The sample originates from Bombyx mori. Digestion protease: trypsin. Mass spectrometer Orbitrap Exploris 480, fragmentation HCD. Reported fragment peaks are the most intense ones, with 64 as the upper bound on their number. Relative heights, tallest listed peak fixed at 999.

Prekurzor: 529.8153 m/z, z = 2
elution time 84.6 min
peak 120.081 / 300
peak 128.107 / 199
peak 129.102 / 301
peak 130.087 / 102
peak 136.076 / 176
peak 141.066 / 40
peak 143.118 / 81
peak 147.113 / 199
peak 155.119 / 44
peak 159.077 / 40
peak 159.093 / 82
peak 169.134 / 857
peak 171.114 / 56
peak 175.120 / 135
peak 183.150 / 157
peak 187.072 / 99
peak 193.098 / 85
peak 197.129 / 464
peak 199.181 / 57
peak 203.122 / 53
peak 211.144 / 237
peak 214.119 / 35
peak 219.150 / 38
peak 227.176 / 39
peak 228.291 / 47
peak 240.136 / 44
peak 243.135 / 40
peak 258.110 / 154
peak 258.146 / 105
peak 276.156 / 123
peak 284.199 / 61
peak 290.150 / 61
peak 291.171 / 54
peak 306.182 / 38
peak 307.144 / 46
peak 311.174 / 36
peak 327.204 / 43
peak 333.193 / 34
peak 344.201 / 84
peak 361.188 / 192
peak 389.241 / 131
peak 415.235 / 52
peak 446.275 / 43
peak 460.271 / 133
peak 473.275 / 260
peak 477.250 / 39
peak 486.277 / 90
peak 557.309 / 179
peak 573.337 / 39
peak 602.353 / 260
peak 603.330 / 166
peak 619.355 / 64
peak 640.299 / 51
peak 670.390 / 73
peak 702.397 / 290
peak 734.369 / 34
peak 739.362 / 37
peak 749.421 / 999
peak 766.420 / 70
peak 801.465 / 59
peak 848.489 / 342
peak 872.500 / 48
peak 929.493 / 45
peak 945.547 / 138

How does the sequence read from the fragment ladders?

The precursor sits at m/z 529.8153 with charge 2+, so the neutral mass is 1057.616 Da.

Here is the y series, read from the C-terminus and starting from water plus a proton (19.018):
y1 147.113: +128.095 = K
y2 276.156: +129.043 = E
y3 389.241: +113.085 = L/I
y? 602.353: +213.112 = possibly G + R, or N + V
y? 749.421: +147.068 = F
y? 848.489: +99.068 = V
y? 945.547: +97.058 = P
MH+ minus the last y ion: 113.08 = L/I

With a proton (1.007) as the starting point, the b ladder from the N-terminus reads:
b2 211.144: +210.137 = possibly L/I + P
b? 670.390: +459.246 = unidentified residues
Remainder from the last b ion to MH+ minus water: 370.22 = unidentified residues

Result: LPVF(213.112 Da)LEK, incomplete where a mass is shown. Leu and Ile weigh the same, so both are written L.

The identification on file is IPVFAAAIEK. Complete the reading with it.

213.112 Da is AAA, whose residues add up to 213.111.
Total: 1057.617 Da calculated, 1057.616 Da from the precursor.

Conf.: confident
Interpreted peaks: 120.08: F immonium, 129.10: y1-H2O+, 130.09: y1-NH3+, 147.11: y1+, 169.13: internal PV-CO, 183.15: a2+, 197.13: internal PV, 211.14: b2+, 214.12: internal AAA, 243.14: internal IE, 258.15: y2-H2O+, 276.16: y2+, 290.15: internal FAA, 327.20: internal AAAI, 361.19: internal FAAA, 389.24: y3+, 415.24: internal PVFA, 473.28: y9++, 557.31: internal PVFAAA, 602.35: y6+, 670.39: b7+, 749.42: y7+, 848.49: y8+, 945.55: y9+